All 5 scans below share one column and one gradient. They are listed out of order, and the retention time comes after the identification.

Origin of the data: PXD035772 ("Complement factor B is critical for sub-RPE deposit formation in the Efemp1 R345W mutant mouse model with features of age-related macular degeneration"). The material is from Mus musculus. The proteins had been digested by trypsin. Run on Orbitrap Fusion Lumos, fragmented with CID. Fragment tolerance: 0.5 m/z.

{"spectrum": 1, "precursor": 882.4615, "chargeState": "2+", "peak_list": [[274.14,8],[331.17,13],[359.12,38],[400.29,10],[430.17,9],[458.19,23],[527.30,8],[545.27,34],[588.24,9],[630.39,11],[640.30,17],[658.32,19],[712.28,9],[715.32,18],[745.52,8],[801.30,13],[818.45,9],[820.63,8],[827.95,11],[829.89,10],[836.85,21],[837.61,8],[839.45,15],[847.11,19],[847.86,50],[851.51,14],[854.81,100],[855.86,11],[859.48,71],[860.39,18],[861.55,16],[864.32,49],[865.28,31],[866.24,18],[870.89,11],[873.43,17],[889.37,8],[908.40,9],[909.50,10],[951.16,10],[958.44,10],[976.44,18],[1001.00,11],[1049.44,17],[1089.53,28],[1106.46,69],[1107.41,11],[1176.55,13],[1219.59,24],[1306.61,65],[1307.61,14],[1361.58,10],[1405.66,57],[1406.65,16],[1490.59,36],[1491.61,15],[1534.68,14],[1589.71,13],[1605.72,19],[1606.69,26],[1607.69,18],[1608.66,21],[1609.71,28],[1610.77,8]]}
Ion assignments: {"274.14": "y2", "588.24": "y5", "889.37": "y8", "1049.44": "y9", "1106.46": "y10", "1219.59": "y11", "1306.61": "y12", "1405.66": "y13", "359.12": "b1", "458.19": "b2", "545.27": "b3", "658.32": "b4", "715.32": "b5", "976.44": "b7", "1089.53": "b8", "1176.55": "b9", "1361.58": "b11", "1490.59": "b12", "1589.71": "b13", "527.30": "b3-H2O", "640.30": "b4-H2O", "958.44": "b7-H2O", "331.17": "a1", "430.17": "a2", "630.39": "a4", "873.43": "precursor-H2O²⁺", "1107.41": "y10+i", "1307.61": "y12+i", "1406.65": "y13+i", "1491.61": "b12+i"}
Top candidate: (tmt)-EVSLGC(cam)TLSGQEVR
Estimated confidence: 99%
Elution time: 111.9 minutes

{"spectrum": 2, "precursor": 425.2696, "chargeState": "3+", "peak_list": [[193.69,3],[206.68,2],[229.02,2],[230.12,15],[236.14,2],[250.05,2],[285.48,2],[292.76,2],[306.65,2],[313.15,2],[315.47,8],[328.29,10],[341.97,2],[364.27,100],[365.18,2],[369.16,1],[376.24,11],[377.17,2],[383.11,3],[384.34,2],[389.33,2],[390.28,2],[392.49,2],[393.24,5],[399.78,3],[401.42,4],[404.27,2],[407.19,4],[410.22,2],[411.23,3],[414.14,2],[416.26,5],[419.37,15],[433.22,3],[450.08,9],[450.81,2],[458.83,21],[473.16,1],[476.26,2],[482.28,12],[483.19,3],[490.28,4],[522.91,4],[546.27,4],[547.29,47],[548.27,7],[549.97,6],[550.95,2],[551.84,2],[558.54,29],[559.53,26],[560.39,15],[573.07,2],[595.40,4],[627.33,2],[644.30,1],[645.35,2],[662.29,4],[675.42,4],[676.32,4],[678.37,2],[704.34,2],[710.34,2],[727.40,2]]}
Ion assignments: {"376.24": "y1", "490.28": "y2", "547.29": "y3", "662.29": "y4", "727.40": "b4", "364.27": "b4²⁺", "450.08": "b6²⁺", "482.28": "b2-NH3", "595.40": "b3-NH3", "419.37": "precursor-H2O³⁺", "377.17": "y1+i", "483.19": "b2-NH3+i", "548.27": "y3+i"}
Top candidate: (tmt)-RILDGNK(tmt)
Estimated confidence: 98%
Elution time: 46.8 minutes

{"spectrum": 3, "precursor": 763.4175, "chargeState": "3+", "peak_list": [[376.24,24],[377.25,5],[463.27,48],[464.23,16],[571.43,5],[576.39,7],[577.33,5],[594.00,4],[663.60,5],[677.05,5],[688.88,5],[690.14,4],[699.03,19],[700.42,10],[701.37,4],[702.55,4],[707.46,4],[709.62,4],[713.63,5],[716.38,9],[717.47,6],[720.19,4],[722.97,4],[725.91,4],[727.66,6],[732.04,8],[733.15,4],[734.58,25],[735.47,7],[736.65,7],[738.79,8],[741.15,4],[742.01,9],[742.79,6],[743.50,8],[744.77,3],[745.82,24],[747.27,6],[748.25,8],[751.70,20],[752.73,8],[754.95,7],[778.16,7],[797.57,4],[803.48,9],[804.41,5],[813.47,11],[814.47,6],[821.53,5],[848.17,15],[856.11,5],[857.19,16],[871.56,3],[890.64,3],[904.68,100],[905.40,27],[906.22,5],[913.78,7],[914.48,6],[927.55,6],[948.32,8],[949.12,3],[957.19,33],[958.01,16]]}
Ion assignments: {"376.24": "y1", "463.27": "y2", "576.39": "y3", "821.53": "y6", "571.43": "b3", "700.42": "b4", "813.47": "b5", "927.55": "b7", "699.03": "b12²⁺", "857.19": "b16²⁺", "957.19": "b18²⁺", "716.38": "y5-H2O", "803.48": "y6-H2O", "848.17": "b16-H2O²⁺", "904.68": "b17-H2O²⁺", "734.58": "b13²⁺ or y5", "377.25": "y1+i", "464.23": "y2+i", "701.37": "b4+i", "814.47": "b5+i"}
Top candidate: (tmt)-DILELGGPEGDAASGTISK(tmt)
Estimated confidence: 99%
Elution time: 170.2 minutes

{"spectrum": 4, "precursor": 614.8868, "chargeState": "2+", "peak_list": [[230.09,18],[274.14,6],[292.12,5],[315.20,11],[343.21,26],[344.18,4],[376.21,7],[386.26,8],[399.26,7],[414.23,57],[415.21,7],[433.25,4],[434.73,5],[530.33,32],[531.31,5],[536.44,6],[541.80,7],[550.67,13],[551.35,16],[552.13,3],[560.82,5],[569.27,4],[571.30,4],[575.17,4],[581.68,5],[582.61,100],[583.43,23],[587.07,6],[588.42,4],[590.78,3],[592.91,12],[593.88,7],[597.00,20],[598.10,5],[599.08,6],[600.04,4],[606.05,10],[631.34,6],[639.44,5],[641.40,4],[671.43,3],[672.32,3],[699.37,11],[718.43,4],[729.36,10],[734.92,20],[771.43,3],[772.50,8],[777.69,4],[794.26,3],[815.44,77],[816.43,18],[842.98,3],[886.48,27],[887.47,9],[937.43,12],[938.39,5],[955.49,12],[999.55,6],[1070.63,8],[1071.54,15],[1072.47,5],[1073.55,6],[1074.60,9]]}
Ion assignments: {"376.21": "y1", "433.25": "y2", "530.33": "y3", "631.34": "y4", "718.43": "y5", "815.44": "y6", "886.48": "y7", "343.21": "b1", "414.23": "b2", "699.37": "b5", "315.20": "a1", "386.26": "a2", "671.43": "a5", "606.05": "precursor-H2O²⁺", "531.31": "y3+i", "816.43": "y6+i", "887.47": "y7+i"}
Top candidate: (tmt)-LAPSTPGK(tmt)
Estimated confidence: 99%
Elution time: 68.2 minutes

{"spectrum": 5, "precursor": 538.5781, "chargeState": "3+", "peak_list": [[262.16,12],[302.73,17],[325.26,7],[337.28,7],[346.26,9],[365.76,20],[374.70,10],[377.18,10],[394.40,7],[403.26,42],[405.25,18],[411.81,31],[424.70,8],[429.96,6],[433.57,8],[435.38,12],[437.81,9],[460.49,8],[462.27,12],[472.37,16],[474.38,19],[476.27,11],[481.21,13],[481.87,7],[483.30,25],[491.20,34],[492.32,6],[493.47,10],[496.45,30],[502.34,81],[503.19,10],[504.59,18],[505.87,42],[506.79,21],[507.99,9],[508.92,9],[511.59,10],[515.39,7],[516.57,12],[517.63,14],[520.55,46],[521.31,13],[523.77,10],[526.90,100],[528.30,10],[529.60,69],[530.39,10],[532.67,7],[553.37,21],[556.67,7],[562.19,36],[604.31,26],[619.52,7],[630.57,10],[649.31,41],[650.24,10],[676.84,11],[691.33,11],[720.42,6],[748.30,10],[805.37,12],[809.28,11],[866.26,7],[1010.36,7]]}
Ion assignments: {"262.16": "y2", "491.20": "y4", "562.19": "y5", "649.31": "y6", "325.26": "y6²⁺", "809.28": "y7", "405.25": "y7²⁺", "866.26": "y8", "433.57": "y8²⁺", "462.27": "y9²⁺", "1010.36": "y10", "505.87": "y10²⁺", "476.27": "b2", "604.31": "b3", "691.33": "b4", "748.30": "b5", "805.37": "b6", "403.26": "b6²⁺", "483.30": "b7²⁺", "526.90": "b8²⁺", "676.84": "b11²⁺", "394.40": "b6-H2O²⁺", "474.38": "b7-H2O²⁺", "553.37": "b9-H2O²⁺", "377.18": "y3 or b1", "532.67": "precursor-H2O³⁺", "492.32": "y4+i", "650.24": "y6+i"}
Top candidate: (tmt)-M(ox)VQSGGC(cam)SANDSR
Estimated confidence: 99%
Elution time: 10.8 minutes